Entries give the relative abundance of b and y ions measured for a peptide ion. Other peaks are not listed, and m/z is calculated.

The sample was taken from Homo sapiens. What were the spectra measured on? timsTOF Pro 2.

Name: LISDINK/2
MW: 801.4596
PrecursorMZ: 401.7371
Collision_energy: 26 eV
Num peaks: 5
261.156 226 y2
374.240 619 y3
489.267 255 y4
576.299 821 y5
689.383 999 y6

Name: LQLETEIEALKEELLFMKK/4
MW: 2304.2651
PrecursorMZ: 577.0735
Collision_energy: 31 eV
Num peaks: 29
242.150 569 b2
275.208 395 y2
333.704 415 y5(2+)
355.234 367 b3
406.248 320 y3
484.277 336 b4
553.317 359 y4
583.336 454 y9(2+)
585.324 39 b5
639.878 395 y10(2+)
666.401 249 y5
675.397 458 y11(2+)
699.380 470 b12(2+)
714.367 288 b6
739.918 794 y12(2+)
763.901 284 b13(2+)
779.485 190 y6
796.460 999 y13(2+)
820.443 348 b14(2+)
827.451 194 b7
860.981 865 y14(2+)
908.527 399 y7
911.505 411 y15(2+)
976.026 225 y16(2+)
1037.570 324 y8
1140.615 39 b10
1165.665 272 y9
1278.749 71 y10
1397.752 217 b12

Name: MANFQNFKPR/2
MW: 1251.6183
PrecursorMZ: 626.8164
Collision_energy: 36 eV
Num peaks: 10
317.128 873 b3
400.267 269 y3
547.335 565 y4
592.255 55 b5
661.378 99 y5
706.298 461 b6
789.437 999 y6
936.505 302 y7
1050.548 692 y8
1121.585 170 y9

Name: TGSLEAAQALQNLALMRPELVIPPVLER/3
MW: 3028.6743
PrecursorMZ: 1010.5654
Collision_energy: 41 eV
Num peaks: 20
488.235 491 b5
559.272 329 b6
630.309 381 b7
709.430 508 y12(2+)
710.420 300 y6
758.368 202 b8
774.950 514 y13(2+)
823.504 427 y7
829.405 352 b9
831.492 531 y14(2+)
867.011 243 y15(2+)
884.972 999 b17(2+)
923.553 329 y16(2+)
942.489 52 b10
980.574 635 y17(2+)
1101.146 323 y19(2+)
1136.664 133 y20(2+)
1160.638 681 b22(2+)
1200.693 277 y21(2+)
1236.212 196 y22(2+)

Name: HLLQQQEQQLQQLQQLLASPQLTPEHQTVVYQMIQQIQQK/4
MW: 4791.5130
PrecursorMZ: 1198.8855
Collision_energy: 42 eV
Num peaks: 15
403.230 693 y3
748.410 652 b6
772.431 92 y6
885.515 999 y7
936.490 306 b15(2+)
993.032 846 b16(2+)
1001.015 92 y16(2+)
1016.556 989 y8
1049.541 958 y17(2+)
1049.574 459 b17(2+)
1085.092 846 b18(2+)
1128.608 795 b19(2+)
1269.163 703 y21(2+)
1348.197 826 y23(2+)
1404.739 560 y24(2+)

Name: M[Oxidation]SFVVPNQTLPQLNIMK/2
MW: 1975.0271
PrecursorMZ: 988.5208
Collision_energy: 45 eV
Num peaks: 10
382.143 764 b3
481.212 842 b4
580.280 920 b5
618.364 999 y5
746.423 833 y6
843.476 696 y7
1057.607 617 y9
1133.566 98 b10
1396.762 411 y12
1495.830 88 y13

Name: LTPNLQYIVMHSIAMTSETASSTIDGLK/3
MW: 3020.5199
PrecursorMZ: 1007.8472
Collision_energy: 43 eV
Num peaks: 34
215.139 877 b2
426.235 826 b4
432.245 819 y4
539.319 431 b5
604.804 532 y12(2+)
646.377 963 y6
667.377 776 b6
720.848 180 y14(2+)
733.409 668 y7
755.908 568 b13(2+)
756.367 510 y15(2+)
791.427 611 b14(2+)
820.441 999 y8
830.441 446 b7
856.947 532 b15(2+)
891.478 625 y9
907.471 510 b16(2+)
950.987 79 b17(2+)
990.474 554 y19(2+)
992.526 949 y10
1015.508 496 b18(2+)
1040.008 633 y20(2+)
1096.551 819 y21(2+)
1101.550 704 b20(2+)
1121.568 510 y11
1178.082 467 y22(2+)
1208.600 367 y12
1239.106 338 b23(2+)
1242.111 388 y23(2+)
1309.648 345 y13
1355.675 704 y25(2+)
1404.201 481 y26(2+)
1438.214 345 b27(2+)
1440.689 259 y14

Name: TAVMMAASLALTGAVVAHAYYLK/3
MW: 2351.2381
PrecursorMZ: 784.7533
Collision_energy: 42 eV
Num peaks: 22
272.160 999 b3
403.201 687 b4
423.260 776 y3
586.324 98 y4
657.361 883 y5
738.914 598 y14(2+)
763.348 384 b8
794.420 598 y6
838.972 776 y16(2+)
865.457 616 y7
874.491 972 y17(2+)
910.009 518 y18(2+)
964.525 589 y8
965.500 535 b20(2+)
975.529 999 y19(2+)
1041.050 883 y20(2+)
1063.594 633 y9
1090.584 428 y21(2+)
1191.652 731 y11
1218.622 80 b13
1292.700 384 y12
1405.784 187 y13

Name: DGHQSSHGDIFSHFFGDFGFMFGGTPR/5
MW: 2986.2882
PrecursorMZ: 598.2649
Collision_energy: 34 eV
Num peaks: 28
272.172 218 y2
310.115 200 b3
317.669 497 y6(2+)
373.219 228 y3
403.662 166 b8(2+)
430.241 389 y4
438.173 210 b4
487.262 999 y5
517.718 476 b10(2+)
525.205 113 b5
612.237 138 b6
634.331 456 y6
634.768 295 b12(2+)
703.298 266 b13(2+)
749.296 23 b7
765.371 26 y7
776.832 192 b14(2+)
850.366 85 b15(2+)
878.877 151 b16(2+)
921.345 110 b9
936.390 248 b17(2+)
1034.429 90 b10
1038.435 174 b19(2+)
1111.969 266 b20(2+)
1181.497 146 b11
1268.529 133 b12
1358.569 174 b25(2+)
1405.588 164 b13

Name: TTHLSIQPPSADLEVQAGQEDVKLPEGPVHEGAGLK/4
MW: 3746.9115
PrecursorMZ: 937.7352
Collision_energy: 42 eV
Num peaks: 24
453.246 349 b4
540.278 349 b5
595.812 60 y12(2+)
653.362 355 b6
681.357 445 b13(2+)
745.878 722 b14(2+)
765.936 759 y15(2+)
781.420 999 b7
795.412 463 b15(2+)
823.449 114 y16(2+)
878.473 253 b8
907.500 638 y9
964.521 337 y10
980.510 692 y19(2+)
1016.029 644 y20(2+)
1062.558 355 b10
1080.058 313 y21(2+)
1109.535 554 b21(2+)
1223.116 463 b23(2+)
1279.658 536 b24(2+)
1303.700 331 y13
1435.730 481 y28(2+)
1490.749 247 b14
1589.817 331 b15

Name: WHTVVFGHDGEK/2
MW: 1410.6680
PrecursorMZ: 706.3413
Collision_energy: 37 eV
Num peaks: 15
324.146 999 b2
425.193 517 b3
448.204 511 y4
524.262 466 b4
585.263 432 y5
623.330 292 b5
642.284 393 y6
770.398 370 b6
789.353 500 y7
888.421 618 y8
987.489 494 y9
1079.506 129 b9
1088.537 387 y10
1225.596 51 y11
1265.570 286 b11